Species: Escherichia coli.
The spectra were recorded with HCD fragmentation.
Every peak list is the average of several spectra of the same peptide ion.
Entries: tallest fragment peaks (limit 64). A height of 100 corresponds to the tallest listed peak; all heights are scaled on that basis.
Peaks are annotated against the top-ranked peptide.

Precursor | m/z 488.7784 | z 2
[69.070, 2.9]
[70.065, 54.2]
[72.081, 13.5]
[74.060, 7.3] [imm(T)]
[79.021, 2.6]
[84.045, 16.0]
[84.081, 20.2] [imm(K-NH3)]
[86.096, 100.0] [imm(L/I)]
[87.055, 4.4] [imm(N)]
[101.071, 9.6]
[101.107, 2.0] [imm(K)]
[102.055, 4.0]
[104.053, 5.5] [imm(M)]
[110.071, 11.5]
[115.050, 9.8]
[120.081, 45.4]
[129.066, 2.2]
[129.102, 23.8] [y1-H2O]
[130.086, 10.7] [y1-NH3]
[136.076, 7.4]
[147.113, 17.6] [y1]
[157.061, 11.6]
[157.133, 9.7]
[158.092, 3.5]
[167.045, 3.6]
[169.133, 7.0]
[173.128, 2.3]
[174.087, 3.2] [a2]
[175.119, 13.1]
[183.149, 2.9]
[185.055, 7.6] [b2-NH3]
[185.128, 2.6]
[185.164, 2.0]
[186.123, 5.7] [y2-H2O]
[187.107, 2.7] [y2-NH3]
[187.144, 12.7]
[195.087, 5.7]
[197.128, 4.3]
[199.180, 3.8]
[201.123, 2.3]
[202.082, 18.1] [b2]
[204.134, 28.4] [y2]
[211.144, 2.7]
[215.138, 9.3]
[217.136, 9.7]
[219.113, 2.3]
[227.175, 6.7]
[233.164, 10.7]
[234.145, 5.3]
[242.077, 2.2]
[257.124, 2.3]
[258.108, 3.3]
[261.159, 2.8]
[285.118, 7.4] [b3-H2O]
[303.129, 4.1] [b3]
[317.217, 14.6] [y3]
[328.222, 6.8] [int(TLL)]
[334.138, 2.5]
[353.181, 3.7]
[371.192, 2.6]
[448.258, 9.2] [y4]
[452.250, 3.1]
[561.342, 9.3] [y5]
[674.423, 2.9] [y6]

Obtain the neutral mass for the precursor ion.
Subtract 1.00728 from the m/z and multiply the result by 2: 975.542 Da.

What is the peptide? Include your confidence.
SNTLLMIGK
Estimated confidence: very high

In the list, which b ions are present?
b2 and b3.

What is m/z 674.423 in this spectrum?
The m/z 674.423 peak is y6, meaning the last 6 residues (LLMIGK), charge 1+.